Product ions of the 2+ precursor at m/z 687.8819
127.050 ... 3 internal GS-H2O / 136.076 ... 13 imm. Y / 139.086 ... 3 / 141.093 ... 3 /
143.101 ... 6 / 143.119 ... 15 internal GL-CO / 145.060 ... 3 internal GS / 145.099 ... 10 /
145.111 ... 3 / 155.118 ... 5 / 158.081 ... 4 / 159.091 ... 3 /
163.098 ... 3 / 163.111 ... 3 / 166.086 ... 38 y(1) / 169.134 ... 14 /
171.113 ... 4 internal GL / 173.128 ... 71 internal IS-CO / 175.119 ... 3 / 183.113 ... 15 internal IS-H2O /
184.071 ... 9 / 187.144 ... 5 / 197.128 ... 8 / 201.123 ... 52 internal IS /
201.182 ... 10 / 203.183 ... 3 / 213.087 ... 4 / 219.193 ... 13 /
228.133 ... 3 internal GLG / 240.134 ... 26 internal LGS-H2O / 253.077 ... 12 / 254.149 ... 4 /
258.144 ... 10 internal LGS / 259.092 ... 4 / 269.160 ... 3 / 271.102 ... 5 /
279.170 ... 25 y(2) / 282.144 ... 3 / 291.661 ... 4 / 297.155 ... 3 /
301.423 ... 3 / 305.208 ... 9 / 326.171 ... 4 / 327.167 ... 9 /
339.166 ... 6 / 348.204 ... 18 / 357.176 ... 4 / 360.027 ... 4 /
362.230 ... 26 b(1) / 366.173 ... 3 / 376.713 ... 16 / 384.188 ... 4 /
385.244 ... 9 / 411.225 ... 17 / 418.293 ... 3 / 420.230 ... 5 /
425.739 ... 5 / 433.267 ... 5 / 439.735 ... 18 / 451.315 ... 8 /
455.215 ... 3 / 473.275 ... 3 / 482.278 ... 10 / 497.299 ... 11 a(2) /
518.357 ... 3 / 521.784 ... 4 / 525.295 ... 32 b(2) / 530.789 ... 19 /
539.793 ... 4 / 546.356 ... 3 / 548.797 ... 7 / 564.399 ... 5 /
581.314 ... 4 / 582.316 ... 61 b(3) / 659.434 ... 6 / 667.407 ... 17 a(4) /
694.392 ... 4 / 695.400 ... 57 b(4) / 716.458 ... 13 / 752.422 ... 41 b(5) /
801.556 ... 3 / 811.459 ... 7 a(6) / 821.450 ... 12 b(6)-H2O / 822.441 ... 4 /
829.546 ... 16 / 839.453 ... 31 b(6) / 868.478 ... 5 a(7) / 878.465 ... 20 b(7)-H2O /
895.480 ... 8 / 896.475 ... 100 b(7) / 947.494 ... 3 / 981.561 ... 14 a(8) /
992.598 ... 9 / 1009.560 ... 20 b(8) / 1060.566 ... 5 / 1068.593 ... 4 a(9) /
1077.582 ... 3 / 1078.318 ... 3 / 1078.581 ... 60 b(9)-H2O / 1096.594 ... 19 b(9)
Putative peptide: (+304.21)-GYGLGSGISLF (prob. 99%)
Elemental formula: C57[13C]7H99N14[15N]O18
Intensity explained: 65%
Bond coverage: 10 of 10
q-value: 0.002

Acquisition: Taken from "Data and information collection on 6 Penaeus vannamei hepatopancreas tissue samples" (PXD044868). The sample analysed here came from Penaeus vannamei. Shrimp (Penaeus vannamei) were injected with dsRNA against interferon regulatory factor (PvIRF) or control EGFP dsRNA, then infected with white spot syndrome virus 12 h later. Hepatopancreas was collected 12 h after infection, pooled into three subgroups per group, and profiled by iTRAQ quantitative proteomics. Recorded for this sample: material: hepatopancreas; treatment: white spot syndrome virus infection; time: 12 h post infection. Digestion was done with trypsin. The instrument in this experiment was Q Exactive HF.